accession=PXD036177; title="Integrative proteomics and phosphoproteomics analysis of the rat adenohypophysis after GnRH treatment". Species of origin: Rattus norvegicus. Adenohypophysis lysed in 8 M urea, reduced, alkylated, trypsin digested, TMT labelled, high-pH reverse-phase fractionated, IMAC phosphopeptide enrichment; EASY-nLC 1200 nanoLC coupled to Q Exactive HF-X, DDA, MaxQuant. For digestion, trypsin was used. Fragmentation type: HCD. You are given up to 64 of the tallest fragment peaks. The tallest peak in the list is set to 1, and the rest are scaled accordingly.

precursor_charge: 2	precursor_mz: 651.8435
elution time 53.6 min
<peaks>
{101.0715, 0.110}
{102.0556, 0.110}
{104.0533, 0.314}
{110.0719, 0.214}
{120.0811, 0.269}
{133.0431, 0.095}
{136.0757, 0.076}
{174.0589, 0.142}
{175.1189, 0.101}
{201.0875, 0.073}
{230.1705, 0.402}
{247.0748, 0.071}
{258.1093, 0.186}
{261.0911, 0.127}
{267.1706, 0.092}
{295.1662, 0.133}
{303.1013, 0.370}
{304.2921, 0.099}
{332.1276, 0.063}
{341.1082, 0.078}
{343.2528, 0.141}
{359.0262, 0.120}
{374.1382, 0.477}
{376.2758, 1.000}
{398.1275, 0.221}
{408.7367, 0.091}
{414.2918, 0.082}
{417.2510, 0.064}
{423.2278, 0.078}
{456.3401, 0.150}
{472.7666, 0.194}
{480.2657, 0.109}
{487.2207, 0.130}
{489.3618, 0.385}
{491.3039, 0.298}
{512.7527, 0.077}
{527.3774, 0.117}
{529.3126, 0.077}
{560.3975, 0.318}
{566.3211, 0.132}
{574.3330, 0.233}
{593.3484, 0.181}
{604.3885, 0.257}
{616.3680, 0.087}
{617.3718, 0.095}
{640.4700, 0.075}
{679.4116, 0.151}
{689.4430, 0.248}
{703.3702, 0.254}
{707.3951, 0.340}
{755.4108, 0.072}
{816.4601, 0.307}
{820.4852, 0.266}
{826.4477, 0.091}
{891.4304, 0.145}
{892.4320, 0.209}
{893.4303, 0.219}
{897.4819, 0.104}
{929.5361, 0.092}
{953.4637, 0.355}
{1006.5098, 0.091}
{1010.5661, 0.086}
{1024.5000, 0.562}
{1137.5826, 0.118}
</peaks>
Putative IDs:
#1 [Acetyl]-MEALLEGIQTR (confident, 99%)
Modified residues: acetylation on the N-terminus | Calculated mass: 1301.6649 Da | Error: +5.8 ppm | Bond coverage: 7 of 10 | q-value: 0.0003 | Precursor neutral mass: 1301.672 Da
Fragment ions:
101.07 imm Q
102.06 imm E
104.05 imm M
174.06 b1
175.12 y1
303.10 b2
374.14 b3
408.74 y7++
487.22 b4
574.33 y5
703.37 y6
816.46 y7
929.54 y8
Probable second peptide in the scan: [TMT6plex]-AQHLHQLAADTYK[TMT6plex] (3+, m/z 652.04): y1 376.28, b3 566.32, b4 679.41, y4 755.41, y5 826.45, y7 1010.57